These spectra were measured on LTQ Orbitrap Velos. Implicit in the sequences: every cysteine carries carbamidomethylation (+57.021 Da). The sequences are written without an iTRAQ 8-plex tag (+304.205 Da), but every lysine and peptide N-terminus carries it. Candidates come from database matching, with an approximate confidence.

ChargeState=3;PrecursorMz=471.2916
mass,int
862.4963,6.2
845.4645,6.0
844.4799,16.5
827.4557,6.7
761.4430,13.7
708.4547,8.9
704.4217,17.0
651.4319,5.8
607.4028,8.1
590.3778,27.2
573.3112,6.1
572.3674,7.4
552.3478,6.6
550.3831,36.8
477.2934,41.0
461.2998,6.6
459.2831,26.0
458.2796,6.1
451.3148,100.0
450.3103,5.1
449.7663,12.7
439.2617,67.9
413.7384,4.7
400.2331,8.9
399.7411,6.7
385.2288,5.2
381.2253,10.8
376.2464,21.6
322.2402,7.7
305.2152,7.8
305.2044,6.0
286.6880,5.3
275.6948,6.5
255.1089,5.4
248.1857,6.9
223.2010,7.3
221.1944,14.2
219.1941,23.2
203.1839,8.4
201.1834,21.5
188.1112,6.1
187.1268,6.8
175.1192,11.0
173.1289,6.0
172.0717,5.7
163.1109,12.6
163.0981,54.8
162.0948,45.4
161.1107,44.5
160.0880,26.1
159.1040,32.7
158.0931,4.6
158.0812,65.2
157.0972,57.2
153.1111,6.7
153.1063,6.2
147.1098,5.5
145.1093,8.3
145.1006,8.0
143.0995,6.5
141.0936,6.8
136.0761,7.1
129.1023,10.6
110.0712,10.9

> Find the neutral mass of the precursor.
1410.853 Da, calculated as (m/z − 1.00728) × 3.

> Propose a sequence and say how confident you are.
ATLNGTVK (99%)

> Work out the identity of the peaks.
275.6948 y2++
305.2152 intact tag
376.2464 b1+
451.3148 y1+
459.2831 b2-H2O+
477.2934 b2+
550.3831 y2+
572.3674 b3-H2O+
590.3778 b3+
651.4319 y3+
704.4217 b4+
708.4547 y4+
761.4430 b5+
844.4799 b6-H2O+
845.4645 b6-NH3+
862.4963 b6+

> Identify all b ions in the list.
b1, b2, b3, b4, b5 and b6.

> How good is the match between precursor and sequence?
Theoretical m/z = 471.2958, thus error = -8.9 ppm.